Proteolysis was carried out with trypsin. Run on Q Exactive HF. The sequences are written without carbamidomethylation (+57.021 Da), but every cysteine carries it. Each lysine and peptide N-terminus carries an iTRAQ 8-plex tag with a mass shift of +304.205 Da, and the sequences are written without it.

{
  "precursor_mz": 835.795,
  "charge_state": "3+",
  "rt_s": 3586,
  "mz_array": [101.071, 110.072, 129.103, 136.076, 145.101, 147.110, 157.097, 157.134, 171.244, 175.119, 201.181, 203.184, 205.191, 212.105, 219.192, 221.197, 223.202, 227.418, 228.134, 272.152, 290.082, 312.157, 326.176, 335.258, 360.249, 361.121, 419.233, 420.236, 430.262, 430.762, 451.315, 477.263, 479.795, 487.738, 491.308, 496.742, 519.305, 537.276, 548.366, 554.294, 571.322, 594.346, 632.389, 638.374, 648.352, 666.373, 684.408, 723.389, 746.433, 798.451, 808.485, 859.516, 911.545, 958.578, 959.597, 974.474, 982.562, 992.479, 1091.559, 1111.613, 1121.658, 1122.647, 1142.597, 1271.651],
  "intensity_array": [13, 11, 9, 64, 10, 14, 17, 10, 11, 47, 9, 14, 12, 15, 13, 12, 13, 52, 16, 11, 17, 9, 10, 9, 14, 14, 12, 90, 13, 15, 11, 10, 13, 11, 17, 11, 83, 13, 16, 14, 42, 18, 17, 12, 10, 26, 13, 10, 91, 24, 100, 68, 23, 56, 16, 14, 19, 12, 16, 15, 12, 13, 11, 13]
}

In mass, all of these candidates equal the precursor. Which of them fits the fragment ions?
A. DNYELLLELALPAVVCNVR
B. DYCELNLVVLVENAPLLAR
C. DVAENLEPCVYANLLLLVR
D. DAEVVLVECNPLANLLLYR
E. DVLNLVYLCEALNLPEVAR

E, namely DVLNLVYLCEALNLPEVAR. Ion types: b and y; matched: 2 for A, 3 for B, 3 for C, 2 for D and 15 for E.

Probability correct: 0.99
Annotation: 136.076 -> Imm-Y, 175.119 -> y1+, 228.134 -> int(LN), 290.082 -> int(CE), 420.236 -> b1+, 491.308 -> a2+, 519.305 -> b2+, 554.294 -> y5-NH3+, 571.322 -> y5+, 632.389 -> b3+, 684.408 -> y6+, 746.433 -> b4+, 798.451 -> y7+, 859.516 -> b5+, 911.545 -> y8+, 958.578 -> b6+, 982.562 -> y9+, 1111.613 -> y10+, 1121.658 -> b7+, 1271.651 -> y11+